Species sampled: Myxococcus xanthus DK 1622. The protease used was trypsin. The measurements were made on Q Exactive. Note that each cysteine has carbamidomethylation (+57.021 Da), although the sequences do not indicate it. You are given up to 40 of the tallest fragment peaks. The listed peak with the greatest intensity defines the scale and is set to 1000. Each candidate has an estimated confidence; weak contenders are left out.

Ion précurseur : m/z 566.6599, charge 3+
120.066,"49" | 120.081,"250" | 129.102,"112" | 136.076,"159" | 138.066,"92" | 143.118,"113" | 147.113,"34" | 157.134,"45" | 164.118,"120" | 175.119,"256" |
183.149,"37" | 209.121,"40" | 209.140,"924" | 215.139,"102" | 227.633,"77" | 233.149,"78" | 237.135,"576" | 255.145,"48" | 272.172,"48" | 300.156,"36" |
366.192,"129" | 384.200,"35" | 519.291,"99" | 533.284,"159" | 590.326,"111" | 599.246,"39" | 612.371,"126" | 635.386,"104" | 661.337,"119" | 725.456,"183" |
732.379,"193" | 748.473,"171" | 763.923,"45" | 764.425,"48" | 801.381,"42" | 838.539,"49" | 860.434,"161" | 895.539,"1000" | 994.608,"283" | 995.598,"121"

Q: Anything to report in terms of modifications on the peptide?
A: No reportable modification.

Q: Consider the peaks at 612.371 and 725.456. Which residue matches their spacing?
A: Observed 113.085, residue mass 113.084, matched to leucine or isoleucine (L/I).

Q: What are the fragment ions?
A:
- 175.119: y1
- 272.172: y2
- 533.284: y4
- 661.337: y5
- 732.379: y6
- 860.434: y7
- 612.371: b6
- 725.456: b7
- 838.539: b8
- 255.145: y2-NH3
- 300.156: internal-IAD
- 120.081: immonium F

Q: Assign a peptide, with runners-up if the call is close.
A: KALIADLLQAQFNPR
Certainty: almost certain, 99%

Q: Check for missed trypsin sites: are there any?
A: 1 skipped, after K1.